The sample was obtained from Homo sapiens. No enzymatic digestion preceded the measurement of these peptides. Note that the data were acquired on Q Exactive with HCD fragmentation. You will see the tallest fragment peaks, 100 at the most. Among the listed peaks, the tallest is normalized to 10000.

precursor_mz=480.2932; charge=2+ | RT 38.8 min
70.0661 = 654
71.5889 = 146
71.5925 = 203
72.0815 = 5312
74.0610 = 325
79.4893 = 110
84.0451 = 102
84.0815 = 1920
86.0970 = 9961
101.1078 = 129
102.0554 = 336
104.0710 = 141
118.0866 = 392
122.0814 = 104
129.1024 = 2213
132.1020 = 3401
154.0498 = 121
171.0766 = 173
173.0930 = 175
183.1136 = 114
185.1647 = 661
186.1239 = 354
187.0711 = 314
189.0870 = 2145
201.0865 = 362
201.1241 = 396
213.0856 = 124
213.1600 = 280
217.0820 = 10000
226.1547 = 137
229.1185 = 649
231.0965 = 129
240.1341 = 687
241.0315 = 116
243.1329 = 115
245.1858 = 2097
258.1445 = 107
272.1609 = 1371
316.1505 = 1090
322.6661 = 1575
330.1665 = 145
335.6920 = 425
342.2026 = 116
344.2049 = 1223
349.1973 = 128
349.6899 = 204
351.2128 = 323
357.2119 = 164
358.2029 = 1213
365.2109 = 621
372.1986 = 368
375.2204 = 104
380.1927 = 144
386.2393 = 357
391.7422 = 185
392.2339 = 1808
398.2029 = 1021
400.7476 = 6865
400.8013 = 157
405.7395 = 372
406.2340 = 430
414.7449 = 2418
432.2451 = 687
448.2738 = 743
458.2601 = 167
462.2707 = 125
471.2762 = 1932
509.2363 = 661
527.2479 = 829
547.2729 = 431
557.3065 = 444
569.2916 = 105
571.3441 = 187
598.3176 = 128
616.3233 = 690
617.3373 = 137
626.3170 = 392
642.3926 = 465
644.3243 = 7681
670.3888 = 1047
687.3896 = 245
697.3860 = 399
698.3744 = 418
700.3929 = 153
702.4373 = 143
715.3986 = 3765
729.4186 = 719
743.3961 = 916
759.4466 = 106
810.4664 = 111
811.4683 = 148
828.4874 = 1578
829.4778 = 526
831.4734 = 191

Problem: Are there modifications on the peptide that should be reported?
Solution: No modifications to list.

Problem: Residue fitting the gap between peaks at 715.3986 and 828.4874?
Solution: Gap 113.0888: leucine or isoleucine (L/I), residue mass 113.0841.

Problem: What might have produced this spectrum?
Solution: KEKTEVIL
Match confidence: 0.95

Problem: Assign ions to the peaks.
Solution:
- 132.1020: y1
- 245.1858: y2
- 702.4373: y6
- 258.1445: b2
- 386.2393: b3
- 616.3233: b5
- 715.3986: b6
- 358.2029: b6++
- 828.4874: b7
- 414.7449: b7++
- 240.1341: b2-H2O
- 598.3176: b5-H2O
- 697.3860: b6-H2O
- 698.3744: b6-NH3
- 349.1973: b6-H2O++
- 349.6899: b6-NH3++
- 810.4664: b7-H2O
- 405.7395: b7-H2O++
- 406.2340: b7-NH3++
- 101.1078: a1
- 330.1665: int. TEV
- 342.2026: int. EVI
- 458.2601: int. KTEV
- 72.0815: Imm-V
- 74.0610: Imm-T
- 84.0451: Imm-E-H2O
- 84.0815: Imm-K-NH3
- 86.0970: Imm-L/I
- 102.0554: Imm-E

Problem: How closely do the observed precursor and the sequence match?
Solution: The calculated m/z equals 480.2922; accordingly, the error equals +2.0 ppm.

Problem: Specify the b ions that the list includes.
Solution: b2, b3, b5, b6 and b7.

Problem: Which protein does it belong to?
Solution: THO complex subunit 2 (THOC2, Q8NI27), residues 473 to 480.

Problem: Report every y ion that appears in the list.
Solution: y1, y2 and y6.